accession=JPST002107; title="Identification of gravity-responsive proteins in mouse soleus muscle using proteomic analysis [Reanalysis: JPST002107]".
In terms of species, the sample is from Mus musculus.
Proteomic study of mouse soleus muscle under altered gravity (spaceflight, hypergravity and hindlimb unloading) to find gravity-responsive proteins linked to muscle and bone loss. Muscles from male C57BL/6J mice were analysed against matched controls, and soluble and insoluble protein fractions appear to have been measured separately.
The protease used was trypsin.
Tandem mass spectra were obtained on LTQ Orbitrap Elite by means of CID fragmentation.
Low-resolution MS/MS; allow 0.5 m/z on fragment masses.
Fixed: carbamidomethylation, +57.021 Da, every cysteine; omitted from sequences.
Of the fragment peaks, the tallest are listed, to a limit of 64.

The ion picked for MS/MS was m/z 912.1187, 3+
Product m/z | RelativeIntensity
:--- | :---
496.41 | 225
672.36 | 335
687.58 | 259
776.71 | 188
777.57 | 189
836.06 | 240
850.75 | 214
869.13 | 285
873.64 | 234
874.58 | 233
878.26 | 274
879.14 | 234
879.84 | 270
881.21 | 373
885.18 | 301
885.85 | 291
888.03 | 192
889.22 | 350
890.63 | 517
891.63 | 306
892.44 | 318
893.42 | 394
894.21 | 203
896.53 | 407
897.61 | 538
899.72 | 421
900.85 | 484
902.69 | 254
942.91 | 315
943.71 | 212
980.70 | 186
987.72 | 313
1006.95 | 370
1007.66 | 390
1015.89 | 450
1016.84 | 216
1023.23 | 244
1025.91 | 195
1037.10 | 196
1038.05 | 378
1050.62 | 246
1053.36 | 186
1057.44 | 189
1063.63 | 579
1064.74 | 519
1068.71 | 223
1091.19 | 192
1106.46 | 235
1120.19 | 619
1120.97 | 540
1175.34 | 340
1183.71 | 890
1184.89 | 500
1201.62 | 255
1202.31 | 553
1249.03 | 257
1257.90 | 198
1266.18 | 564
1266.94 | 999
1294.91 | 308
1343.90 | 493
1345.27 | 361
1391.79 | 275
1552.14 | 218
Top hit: VREVFGSGTACQVCPVHQILYEGK
Assignment confidence: 99%
Could also be: none
PTMs: only the fixed ones | Molecular formula: C119H188N34O36S2 | Error: -0.9 ppm | Intensity explained: 30% | Bonds covered: 12 of 23 | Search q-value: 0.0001 | Organism: Mus musculus
What each peak is: 496.41 y4 | 687.58 b13-H2O++ | 942.91 b17++ | 980.70 y17++ | 987.72 y8 | 1006.95 b18++ | 1063.63 b19++ | 1120.19 b20++ | 1175.34 y21++ | 1183.71 y10 | 1184.89 y10 iso1 | 1201.62 b21++ | 1266.18 b22++ | 1294.91 b23++ | 1343.90 y11 | 1391.79 b13